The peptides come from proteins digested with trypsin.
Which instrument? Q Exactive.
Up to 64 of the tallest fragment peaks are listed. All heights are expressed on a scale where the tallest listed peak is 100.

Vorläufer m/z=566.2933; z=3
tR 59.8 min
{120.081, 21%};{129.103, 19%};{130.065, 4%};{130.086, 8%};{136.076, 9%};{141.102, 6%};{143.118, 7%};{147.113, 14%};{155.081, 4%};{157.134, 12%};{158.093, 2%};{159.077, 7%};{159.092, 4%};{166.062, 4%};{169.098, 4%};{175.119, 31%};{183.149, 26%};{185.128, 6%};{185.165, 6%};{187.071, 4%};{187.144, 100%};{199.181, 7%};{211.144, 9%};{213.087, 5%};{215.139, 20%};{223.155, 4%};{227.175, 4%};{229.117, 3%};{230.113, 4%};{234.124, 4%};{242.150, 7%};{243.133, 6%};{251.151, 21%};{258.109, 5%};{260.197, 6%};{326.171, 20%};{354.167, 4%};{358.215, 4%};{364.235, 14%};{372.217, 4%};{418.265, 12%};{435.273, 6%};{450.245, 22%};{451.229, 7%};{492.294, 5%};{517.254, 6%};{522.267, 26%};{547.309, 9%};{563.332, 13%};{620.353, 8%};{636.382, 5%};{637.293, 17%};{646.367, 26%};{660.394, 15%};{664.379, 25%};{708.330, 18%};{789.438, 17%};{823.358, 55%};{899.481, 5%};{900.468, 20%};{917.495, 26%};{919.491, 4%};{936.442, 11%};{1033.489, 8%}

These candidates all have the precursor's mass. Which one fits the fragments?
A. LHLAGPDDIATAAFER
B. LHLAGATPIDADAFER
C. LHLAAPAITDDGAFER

Best fit: B
Matched b and y ion counts: 7 for A, 15 for B and 6 for C.

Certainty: 99%
Fragment ions: Imm-F 120.081, y1-NH3 158.093, y1 175.119, a2 223.155, int. GAT 230.113, int. LAG 242.150, b2 251.151, int. ADA 258.109, int. PID 326.171, b3 364.235, b8-H2O++ 372.217, b4 435.273, y3 451.229, b5 492.294, y9++ 517.254, y4 522.267, b6 563.332, a7 636.382, y5 637.293, b7-H2O 646.367, b7 664.379, y6 708.330, y7 823.358, y8 936.442, y9 1033.489
Further peaks fit a co-eluting peptide: TLQELESALK (2+), giving y1 147.113, b2 215.139, y2 260.197, y4 418.265, y5 547.309, y6 660.394, y7 789.438, y8 917.495